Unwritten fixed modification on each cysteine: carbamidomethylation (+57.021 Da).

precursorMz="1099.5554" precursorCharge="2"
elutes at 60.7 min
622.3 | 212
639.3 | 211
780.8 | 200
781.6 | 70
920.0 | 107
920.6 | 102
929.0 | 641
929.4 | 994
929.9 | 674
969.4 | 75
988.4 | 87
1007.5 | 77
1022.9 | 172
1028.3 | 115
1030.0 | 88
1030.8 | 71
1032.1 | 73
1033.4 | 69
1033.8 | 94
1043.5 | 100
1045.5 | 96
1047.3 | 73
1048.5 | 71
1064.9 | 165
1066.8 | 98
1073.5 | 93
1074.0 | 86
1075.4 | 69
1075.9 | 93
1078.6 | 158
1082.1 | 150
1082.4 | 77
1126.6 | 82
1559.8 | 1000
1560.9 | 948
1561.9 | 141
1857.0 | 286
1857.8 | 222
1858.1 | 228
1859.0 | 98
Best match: NAGVPTVPGSDGLLQ[Deamidated]STEEAVR
ID confidence: possible, 55%
Precursor neutral mass: 2197.096 Da
Fragment ions: 622.3 -> b7-NH3 | 639.3 -> b7 | 780.8 -> y15^2 | 920.6 -> y8 | 929.4 -> y18^2 | 1007.5 -> y20^2 | 1033.8 -> y9 or y21-H2O^2 | 1559.8 -> y15 | 1560.9 -> y15+i | 1857.0 -> y18

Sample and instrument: Derived from Arabidopsis thaliana. The sample: strain: Col-0; material: seedlings; time: 12 days growth; extract: Strep-Tactin affinity purification of TST-AGO1 complexes. The sample was digested using trypsin. MS/MS on Orbitrap Fusion, fragmentation by CID. Low-resolution MS/MS; allow 0.5 m/z on fragment masses.